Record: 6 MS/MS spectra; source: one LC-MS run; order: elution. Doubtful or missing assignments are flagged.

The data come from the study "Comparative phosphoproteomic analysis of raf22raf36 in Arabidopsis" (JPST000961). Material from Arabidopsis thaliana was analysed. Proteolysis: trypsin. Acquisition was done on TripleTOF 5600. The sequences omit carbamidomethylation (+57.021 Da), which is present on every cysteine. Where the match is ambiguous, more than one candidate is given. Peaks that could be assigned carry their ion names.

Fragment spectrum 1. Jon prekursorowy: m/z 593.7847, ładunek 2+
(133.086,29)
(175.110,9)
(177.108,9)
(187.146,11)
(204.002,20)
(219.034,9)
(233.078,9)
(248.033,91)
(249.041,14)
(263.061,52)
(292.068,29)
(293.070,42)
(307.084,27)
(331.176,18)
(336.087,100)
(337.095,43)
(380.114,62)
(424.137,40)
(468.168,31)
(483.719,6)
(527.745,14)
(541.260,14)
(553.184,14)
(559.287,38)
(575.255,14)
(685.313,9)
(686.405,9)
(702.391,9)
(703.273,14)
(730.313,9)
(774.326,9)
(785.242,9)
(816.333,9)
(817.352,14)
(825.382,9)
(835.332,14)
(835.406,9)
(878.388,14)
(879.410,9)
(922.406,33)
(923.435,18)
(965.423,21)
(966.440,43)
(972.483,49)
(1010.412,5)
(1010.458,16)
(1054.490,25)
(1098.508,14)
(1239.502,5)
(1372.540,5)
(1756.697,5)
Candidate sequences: no peptide assigned
Observed mass: 1185.555 Da

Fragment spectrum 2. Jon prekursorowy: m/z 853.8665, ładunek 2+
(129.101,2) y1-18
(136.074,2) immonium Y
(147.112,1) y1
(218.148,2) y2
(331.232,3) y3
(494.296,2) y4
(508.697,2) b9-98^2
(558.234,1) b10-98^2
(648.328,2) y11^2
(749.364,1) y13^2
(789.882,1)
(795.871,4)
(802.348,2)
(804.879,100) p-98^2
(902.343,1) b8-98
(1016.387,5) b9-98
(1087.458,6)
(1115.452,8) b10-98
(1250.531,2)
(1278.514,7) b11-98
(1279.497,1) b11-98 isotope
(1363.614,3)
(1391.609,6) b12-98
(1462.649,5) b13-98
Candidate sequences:
#1 [Acetyl]-S[Phospho]SDSSREENVYLAK: 85%
#2 [Acetyl]-SS[Phospho]DSSREENVYLAK: 10%
Too few site-determining ions to place the modification firmly.
Modified residues: acetylation on the N-terminus and phosphorylation on S1
Elemental formula: C67H108N19O31P
Monoisotopic mass: 1705.7196 Da
Matched intensity: 89%
Observed mass: 1705.718 Da

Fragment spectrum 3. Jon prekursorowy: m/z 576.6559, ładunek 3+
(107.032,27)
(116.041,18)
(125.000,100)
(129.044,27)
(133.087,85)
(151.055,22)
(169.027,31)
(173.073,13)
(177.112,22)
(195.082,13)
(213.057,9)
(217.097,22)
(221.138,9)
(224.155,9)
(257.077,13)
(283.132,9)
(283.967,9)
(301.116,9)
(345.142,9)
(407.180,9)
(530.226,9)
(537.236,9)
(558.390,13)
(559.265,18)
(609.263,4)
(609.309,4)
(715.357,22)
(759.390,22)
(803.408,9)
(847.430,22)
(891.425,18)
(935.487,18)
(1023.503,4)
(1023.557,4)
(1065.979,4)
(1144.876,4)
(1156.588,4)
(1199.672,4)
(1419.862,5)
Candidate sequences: no peptide assigned
Observed mass: 1726.946 Da

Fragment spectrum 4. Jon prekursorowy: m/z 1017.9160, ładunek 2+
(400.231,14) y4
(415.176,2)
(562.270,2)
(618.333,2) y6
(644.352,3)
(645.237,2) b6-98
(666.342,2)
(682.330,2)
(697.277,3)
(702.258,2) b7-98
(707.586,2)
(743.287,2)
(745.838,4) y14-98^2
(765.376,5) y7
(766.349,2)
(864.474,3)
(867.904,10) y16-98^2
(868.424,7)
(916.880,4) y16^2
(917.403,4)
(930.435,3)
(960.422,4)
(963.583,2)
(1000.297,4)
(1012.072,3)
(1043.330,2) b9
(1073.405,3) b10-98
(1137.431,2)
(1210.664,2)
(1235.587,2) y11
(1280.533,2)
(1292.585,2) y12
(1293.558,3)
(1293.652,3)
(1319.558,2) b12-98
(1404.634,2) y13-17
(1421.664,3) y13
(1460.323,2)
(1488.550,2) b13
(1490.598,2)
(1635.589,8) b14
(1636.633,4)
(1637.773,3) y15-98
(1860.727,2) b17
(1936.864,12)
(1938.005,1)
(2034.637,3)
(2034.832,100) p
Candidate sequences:
#1 SDPFS[Phospho]EGNEQVM[Oxidation]AFPGAR: 99%
Modified residues: phosphorylation on S5 and oxidation on M12
Elemental formula: C83H124N23O33PS
Monoisotopic mass: 2033.8190 Da
Matched intensity: 67%
Observed mass: 2033.817 Da

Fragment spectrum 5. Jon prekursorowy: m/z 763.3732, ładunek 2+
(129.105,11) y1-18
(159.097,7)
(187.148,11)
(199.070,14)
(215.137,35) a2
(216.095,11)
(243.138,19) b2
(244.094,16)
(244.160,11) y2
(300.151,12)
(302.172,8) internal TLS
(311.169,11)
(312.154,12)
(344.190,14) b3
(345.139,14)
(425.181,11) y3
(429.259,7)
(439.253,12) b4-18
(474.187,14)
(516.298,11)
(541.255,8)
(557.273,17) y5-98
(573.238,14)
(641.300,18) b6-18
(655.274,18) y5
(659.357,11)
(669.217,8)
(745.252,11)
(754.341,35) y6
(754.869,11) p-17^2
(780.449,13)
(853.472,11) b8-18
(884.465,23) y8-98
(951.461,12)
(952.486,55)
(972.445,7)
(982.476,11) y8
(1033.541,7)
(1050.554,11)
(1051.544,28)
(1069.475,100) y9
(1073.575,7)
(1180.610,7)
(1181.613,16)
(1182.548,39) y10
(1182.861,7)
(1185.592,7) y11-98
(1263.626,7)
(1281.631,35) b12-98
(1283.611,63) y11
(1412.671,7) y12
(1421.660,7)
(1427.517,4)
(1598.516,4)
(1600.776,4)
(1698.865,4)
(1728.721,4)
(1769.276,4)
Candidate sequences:
#1 LETLSDLVTET[Phospho]PK: 98%
Modified residues: phosphorylation on T11
Elemental formula: C63H109N14O27P
Monoisotopic mass: 1524.7324 Da
Matched intensity: 56%
Observed mass: 1524.732 Da

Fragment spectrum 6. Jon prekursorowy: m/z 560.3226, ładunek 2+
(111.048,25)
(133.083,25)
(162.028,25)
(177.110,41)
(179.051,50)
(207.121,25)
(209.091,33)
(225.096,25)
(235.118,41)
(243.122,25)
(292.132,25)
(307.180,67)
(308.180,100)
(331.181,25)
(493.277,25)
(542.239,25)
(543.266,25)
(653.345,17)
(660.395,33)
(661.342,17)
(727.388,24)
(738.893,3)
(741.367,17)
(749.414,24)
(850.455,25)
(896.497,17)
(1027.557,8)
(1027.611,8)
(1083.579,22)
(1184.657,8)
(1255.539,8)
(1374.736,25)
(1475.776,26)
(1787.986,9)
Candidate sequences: no peptide assigned
Observed mass: 1118.631 Da